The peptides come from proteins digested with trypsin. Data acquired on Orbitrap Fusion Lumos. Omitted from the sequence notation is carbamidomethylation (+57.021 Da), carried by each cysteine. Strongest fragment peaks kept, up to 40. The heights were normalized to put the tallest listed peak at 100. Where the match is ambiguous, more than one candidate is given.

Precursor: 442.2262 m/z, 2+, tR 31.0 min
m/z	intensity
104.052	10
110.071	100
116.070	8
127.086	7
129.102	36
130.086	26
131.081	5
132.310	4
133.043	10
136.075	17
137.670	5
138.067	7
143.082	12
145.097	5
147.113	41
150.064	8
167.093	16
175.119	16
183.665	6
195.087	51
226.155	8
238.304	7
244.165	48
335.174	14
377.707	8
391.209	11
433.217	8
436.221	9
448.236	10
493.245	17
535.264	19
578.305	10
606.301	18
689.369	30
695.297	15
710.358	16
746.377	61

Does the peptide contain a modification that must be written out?
Negative.

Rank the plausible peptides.
1. HGPVGTGMK 99%

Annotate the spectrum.
104.052: immonium M
110.071: immonium H
129.102: y1-H2O
130.086: y1-NH3
147.113: y1
167.093: a2
195.087: b2
335.174: y3
391.209: b4
433.217: prec-H2O++
436.221: y4
448.236: b5
493.245: y5
578.305: a7
606.301: b7
689.369: y7
746.377: y8

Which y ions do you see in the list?
y1, y3, y4, y5, y7 and y8.

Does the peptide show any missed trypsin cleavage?
Count: 0.

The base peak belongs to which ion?
That peak, m/z 110.071, is immonium H: the immonium ion of histidine.